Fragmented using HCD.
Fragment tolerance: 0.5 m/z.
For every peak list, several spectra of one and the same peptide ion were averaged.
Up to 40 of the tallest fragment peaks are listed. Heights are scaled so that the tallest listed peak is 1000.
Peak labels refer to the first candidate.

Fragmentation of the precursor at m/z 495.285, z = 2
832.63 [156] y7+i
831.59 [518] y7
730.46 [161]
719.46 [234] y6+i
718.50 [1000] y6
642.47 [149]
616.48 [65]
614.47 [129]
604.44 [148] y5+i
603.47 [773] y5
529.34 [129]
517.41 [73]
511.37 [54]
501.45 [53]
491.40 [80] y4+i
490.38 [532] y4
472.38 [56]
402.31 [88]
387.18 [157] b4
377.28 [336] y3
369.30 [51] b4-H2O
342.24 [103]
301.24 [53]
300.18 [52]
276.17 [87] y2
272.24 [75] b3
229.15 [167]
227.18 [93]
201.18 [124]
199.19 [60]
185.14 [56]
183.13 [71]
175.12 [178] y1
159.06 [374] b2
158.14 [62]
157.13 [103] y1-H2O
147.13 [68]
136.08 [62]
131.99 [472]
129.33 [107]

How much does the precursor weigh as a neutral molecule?
988.555 Da, where the mass equals 2 times (m/z − 1.00728).

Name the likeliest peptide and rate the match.
SALDLLTTR
Assignment confidence: 99%
Alternative assignments: nothing close